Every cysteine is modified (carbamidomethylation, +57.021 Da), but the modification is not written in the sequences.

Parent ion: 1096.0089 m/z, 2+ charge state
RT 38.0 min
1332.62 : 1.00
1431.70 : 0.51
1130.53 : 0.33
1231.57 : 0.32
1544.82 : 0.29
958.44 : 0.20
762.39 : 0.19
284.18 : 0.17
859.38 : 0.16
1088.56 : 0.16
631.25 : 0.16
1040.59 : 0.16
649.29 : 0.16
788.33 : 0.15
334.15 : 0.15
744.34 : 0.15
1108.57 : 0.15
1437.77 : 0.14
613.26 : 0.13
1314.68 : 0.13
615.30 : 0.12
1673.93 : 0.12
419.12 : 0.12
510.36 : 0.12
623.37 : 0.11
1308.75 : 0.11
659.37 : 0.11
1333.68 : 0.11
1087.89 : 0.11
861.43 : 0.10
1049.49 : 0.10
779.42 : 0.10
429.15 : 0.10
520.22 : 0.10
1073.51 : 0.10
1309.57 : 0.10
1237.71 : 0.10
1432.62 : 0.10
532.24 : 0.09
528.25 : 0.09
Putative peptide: GGYTDFIEAEN[Deamidated]GEIALAEYK (moderate, 80%)
Neutral mass: 2190.003 Da
Fragment matches:
1332.62 : 1.00 [?]
1431.70 : 0.51 [?]
1130.53 : 0.33 [?]
1231.57 : 0.32 [?]
1544.82 : 0.29 [?]
958.44 : 0.20 [?]
762.39 : 0.19 [?]
284.18 : 0.17 [?]
859.38 : 0.16 [?]
1088.56 : 0.16 [?]
631.25 : 0.16 [?]
1040.59 : 0.16 [?]
649.29 : 0.16 [?]
788.33 : 0.15 [?]
334.15 : 0.15 [?]
744.34 : 0.15 [?]
1108.57 : 0.15 [y10]
1437.77 : 0.14 [y13]
613.26 : 0.13 [a6]
1314.68 : 0.13 [?]
615.30 : 0.12 [?]
1673.93 : 0.12 [?]
419.12 : 0.12 [?]
510.36 : 0.12 [y4]
623.37 : 0.11 [y5 or b6-H2O]
1308.75 : 0.11 [y12]
659.37 : 0.11 [?]
1333.68 : 0.11 [?]
1087.89 : 0.11 [precursor-NH3^2+]
861.43 : 0.10 [?]
1049.49 : 0.10 [?]
779.42 : 0.10 [?]
429.15 : 0.10 [?]
520.22 : 0.10 [?]
1073.51 : 0.10 [?]
1309.57 : 0.10 [y12 isotope]
1237.71 : 0.10 [y11]
1432.62 : 0.10 [?]
532.24 : 0.09 [?]
528.25 : 0.09 [?]

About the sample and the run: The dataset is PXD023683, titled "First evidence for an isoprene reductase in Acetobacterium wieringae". Conditions of this sample: organism: enrichment culture (Acetobacterium wieringae and Comamonas sp.); material: cells; medium: H2/bicarbonate minimal medium; treatment: isoprene; time: 10 days. The peptides result from digestion with trypsin. These are HCD spectra acquired on Orbitrap Fusion Lumos. Fragment masses are of low resolution, good to about 0.5 m/z.